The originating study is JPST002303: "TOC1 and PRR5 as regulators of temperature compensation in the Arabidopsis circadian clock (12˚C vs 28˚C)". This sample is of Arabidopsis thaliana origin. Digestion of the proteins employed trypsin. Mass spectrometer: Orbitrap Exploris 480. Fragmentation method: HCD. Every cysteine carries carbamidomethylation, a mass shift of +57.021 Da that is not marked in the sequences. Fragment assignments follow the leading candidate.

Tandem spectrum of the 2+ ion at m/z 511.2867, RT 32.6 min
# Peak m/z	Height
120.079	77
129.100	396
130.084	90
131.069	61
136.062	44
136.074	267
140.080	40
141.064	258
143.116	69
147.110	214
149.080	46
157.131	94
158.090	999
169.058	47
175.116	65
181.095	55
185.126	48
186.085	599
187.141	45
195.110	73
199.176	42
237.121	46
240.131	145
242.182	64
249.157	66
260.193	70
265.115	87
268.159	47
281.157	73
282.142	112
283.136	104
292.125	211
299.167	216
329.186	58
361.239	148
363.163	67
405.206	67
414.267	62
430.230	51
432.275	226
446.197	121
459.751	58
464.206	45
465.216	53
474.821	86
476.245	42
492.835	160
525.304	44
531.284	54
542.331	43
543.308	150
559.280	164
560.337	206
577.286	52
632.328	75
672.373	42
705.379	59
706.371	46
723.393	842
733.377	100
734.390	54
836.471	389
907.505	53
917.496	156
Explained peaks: 147.11 = y1, 260.19 = y2, 361.24 = y3, 432.28 = y4, 560.34 = y5, 723.39 = y6, 836.47 = y7, 907.51 = y8, 186.09 = b2, 299.17 = b3, 129.10 = y1-H2O, 130.08 = y1-NH3, 242.18 = y2-H2O, 414.27 = y4-H2O, 543.31 = y5-NH3, 705.38 = y6-H2O, 706.37 = y6-NH3, 169.06 = b2-NH3, 281.16 = b3-H2O, 282.14 = b3-NH3, 158.09 = a2, 157.13 = int AL-CO, 185.13 = int AL, 292.13 = int YQ, 363.16 = int YQA, 405.21 = int LYQ, 464.21 = int YQAT, 476.25 = int ALYQ, 136.07 = imm. Y
Best hit: NALYQATIK
Confidence in the match: confident
Mods: none | Elemental formula: C46H76N12O14 | Monoisotopic mass: 1020.5604 Da | Precursor error: -1.5 ppm | Explained intensity: 68% | Backbone bonds with an ion: 8 of 8 | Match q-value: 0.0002 | Stretches of unproven order: none